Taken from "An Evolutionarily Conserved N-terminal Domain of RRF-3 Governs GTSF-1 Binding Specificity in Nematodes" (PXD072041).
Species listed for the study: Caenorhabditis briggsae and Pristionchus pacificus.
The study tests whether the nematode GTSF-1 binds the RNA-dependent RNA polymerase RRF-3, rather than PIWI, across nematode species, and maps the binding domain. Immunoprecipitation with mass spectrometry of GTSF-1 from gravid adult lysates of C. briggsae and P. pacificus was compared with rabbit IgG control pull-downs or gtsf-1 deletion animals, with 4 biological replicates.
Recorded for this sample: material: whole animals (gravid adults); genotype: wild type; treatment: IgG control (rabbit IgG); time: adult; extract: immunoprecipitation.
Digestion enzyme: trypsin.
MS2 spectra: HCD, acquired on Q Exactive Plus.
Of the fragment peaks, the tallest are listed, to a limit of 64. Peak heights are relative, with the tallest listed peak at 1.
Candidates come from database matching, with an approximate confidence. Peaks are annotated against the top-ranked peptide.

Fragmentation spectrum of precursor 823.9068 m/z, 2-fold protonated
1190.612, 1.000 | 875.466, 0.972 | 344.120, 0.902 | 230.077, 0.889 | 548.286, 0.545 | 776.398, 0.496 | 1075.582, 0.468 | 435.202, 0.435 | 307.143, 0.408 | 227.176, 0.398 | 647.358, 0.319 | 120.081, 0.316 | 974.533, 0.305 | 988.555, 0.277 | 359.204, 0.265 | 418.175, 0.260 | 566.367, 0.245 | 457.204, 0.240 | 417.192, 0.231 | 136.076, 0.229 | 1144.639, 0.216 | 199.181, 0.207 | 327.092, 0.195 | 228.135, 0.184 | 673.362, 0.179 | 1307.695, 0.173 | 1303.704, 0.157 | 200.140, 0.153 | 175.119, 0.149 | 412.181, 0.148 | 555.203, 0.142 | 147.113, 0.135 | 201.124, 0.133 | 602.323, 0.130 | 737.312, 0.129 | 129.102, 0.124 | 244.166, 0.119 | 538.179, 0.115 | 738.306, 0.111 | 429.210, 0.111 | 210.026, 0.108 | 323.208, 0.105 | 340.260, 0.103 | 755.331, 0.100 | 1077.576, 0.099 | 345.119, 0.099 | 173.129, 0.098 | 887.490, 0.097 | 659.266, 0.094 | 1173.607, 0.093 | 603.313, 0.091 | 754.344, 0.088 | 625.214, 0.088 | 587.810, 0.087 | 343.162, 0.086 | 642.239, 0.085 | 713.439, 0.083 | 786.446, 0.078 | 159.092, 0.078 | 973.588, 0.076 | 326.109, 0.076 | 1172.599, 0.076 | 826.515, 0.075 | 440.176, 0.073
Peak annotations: y1 +K = 147.113, y2 +C[+57.0215] = 307.143, y3 +Q = 435.202, y4 +I = 548.286, y5 +V = 647.358, y6 +E = 776.398, y7 +V = 875.466, y8 +I = 988.555, y9 +S = 1075.582, y10 +D = 1190.612, y11 +L = 1303.704, b2 +DN = 230.077, b3 +N = 344.120, b4 +L = 457.204, b6 +DS = 659.266, y1-H2O = 129.102, y3-H2O = 417.192, y3-NH3 = 418.175, y10-H2O = 1172.599, b3-H2O = 326.109, b3-NH3 = 327.092, b4-NH3 = 440.176, b5-NH3 = 555.203, b6-NH3 = 642.239, b7-H2O = 754.344, a4 = 429.210, int SI-CO = 173.129, int NL-CO = 200.140, int SI = 201.124, int NL = 228.135, int NLD = 343.162, y10-H2O M+1 = 1173.607
Peptide call: DNNLDSIVEVIQC[+57.0215]K
Chance of being right: 0.99
Modified residues: carbamidomethylation on C13
Formula: C68H115N19O26S
Precursor error: +0.6 ppm
Explained intensity: 67%
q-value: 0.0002
Observed mass: 1645.799 Da